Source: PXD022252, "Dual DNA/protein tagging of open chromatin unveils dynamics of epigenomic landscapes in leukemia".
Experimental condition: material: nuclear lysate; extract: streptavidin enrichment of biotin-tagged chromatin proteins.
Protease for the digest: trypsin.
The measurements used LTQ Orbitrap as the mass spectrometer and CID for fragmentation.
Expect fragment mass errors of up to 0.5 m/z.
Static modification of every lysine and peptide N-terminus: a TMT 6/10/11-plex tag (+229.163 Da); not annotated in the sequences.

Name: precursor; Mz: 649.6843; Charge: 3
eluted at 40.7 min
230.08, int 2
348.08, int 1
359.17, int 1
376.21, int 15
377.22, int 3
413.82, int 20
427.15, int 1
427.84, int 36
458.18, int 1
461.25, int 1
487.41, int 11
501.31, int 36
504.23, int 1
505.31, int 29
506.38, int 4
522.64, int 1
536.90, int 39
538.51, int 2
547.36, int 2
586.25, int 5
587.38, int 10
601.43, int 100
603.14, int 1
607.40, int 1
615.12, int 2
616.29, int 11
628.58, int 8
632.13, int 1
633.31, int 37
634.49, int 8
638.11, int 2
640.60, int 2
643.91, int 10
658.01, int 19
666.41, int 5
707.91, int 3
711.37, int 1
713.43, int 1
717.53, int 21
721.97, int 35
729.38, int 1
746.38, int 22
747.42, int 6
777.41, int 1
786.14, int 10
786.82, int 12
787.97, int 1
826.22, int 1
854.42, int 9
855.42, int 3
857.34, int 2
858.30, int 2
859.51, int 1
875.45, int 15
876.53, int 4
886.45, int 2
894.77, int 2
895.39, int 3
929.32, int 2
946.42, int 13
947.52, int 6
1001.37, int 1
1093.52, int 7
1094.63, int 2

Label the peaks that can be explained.
376.21 = y1 | 377.22 = y1 iso1 | 427.84 = b5^2 | 501.31 = b6^2 | 505.31 = y2 | 506.38 = y2 iso1 | 536.90 = b7^2 | 586.25 = b3 | 601.43 = b8^2 | 616.29 = y3-17 or y8^2 | 633.31 = y3 | 634.49 = y3 iso1 | 643.91 = p-18^3 | 658.01 = b9^2 | 721.97 = b10^2 | 746.38 = y4 | 747.42 = y4 iso1 | 786.82 = b11^2 | 854.42 = b5 | 855.42 = b5 iso1 | 875.45 = y5 | 876.53 = y5 iso1 | 946.42 = y6 | 947.52 = y6 iso1 | 1093.52 = y7 | 1094.63 = y7 iso1

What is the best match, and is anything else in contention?
1. EVQMHFAELQEK	99%

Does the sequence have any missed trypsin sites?
None present.